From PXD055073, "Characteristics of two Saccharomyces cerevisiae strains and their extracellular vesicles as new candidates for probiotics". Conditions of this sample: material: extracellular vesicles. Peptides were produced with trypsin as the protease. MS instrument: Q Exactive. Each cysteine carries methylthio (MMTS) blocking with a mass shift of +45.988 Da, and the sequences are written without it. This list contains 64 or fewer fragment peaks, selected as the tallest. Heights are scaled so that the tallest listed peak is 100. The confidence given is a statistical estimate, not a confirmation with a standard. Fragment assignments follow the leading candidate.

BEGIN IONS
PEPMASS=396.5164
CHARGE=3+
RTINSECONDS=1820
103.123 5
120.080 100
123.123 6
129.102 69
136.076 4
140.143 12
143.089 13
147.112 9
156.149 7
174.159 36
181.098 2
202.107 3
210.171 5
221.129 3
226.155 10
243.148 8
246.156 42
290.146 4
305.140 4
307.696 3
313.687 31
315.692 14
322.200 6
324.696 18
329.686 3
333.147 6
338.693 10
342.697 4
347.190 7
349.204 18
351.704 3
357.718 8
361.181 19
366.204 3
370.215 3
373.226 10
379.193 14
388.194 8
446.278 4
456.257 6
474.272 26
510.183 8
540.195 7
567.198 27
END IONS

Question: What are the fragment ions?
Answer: 246.16 is y2 +AR; 361.18 is y3 +D; 181.10 is y3++; 510.18 is y4 +C; 567.20 is y5 +G; 226.16 is b2 +KP; 474.27 is b4 +TF; 456.26 is b4-H2O; 446.28 is a4; 120.08 is Imm-F

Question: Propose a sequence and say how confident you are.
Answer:
1. KPTFFGCDAR	almost certain, 99%

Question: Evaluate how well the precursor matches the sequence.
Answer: The computed m/z is 396.5161; the error is therefore +0.9 ppm.

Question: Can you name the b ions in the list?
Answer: b2 and b4.

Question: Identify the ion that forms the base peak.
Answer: The peak at m/z 120.080 comes from Imm-F, that is, the immonium ion of phenylalanine.

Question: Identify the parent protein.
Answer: Lysophospholipase 1 (PLB1, P39105), residues 479 to 488.